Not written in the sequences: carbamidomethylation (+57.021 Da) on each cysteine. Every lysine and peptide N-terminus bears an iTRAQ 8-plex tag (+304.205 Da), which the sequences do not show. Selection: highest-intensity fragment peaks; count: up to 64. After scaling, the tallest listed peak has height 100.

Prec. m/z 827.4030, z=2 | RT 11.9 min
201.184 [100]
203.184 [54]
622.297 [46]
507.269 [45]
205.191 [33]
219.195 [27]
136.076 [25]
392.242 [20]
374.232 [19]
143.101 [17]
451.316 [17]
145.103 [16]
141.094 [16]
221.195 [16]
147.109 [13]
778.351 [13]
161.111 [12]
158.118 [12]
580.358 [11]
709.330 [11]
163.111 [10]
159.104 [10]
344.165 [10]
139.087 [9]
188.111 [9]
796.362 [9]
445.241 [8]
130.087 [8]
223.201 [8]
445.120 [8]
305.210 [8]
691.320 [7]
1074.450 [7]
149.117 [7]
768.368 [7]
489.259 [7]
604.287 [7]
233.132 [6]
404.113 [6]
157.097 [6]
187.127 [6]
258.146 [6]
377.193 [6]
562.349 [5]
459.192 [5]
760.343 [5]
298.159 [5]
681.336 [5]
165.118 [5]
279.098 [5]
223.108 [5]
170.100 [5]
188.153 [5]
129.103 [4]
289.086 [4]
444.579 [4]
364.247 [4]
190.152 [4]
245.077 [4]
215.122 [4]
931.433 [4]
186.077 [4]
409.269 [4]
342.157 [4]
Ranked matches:
  SDDSSYDEK - 99%
Chemical formula: C55[13C]14H108N16[15N]2O28 | Cleavages seen: 7 of 8 | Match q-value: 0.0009 | From protein: Serine--tRNA ligase, cytoplasmic (Sars1, Q6P799) | Neutral mass: 1652.791 Da
Fragment assignments: 622.297 b3, 507.269 b2, 136.076 Imm-Y, 392.242 b1, 451.316 y1, 778.351 b5-H2O, 580.358 y2, 709.330 b4, 796.362 b5, 305.210 intact tag, 691.320 b4-H2O, 1074.450 b7, 768.368 a5, 489.259 b2-H2O, 604.287 b3-H2O, 562.349 y2-H2O, 681.336 a4, 364.247 a1

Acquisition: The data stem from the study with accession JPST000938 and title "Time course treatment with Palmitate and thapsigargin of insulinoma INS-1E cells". Taxon: Rattus rattus. The proteins were cleaved with trypsin. MS/MS on LTQ Orbitrap Velos, fragmentation by HCD.